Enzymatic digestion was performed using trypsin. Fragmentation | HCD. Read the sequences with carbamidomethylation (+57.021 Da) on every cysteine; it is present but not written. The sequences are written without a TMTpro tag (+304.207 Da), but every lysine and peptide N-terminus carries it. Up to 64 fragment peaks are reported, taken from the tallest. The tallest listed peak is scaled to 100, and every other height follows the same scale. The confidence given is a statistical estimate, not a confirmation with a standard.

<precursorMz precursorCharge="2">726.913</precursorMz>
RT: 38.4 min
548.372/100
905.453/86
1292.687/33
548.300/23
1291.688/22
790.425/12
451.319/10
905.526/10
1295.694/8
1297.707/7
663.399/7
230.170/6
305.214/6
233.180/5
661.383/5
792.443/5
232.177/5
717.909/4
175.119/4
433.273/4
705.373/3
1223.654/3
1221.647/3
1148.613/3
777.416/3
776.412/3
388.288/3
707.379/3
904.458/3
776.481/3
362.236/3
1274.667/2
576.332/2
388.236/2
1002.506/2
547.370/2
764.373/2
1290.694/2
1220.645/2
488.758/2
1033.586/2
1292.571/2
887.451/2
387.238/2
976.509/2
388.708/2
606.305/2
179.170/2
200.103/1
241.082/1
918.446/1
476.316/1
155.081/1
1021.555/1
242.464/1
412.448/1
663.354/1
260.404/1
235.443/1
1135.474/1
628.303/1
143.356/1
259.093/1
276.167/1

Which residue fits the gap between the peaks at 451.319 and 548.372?
Measured gap 97.053 versus residue mass 97.053: a match to proline (P).

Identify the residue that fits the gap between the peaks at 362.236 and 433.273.
The gap is 71.037, which matches alanine (A), residue mass 71.037.

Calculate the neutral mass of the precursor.
The calculation (m/z − 1.00728) × 2 returns 1451.811 Da.

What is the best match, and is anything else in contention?
GADLEDPK, 0.99

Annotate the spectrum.
y2 548.372, b6 905.453, b3 548.300, b5 790.425, y1 451.319, y5 905.526, y3 663.399, intact tag 305.214, b4 661.383, y4 792.443, precursor-H2O^2 717.909, b2 433.273, b1 362.236, b7 1002.506, b6-H2O 887.451

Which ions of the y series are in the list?
y1, y2, y3, y4 and y5.

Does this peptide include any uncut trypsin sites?
None present.

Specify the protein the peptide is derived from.
Kinase non-catalytic C-lobe domain-containing protein 1 (Kndc1, Q0KK55), residues 1374 to 1381.

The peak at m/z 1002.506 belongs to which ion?
m/z 1002.506 is due to b7, that is, the first 7 residues (GADLEDP), charge 1+.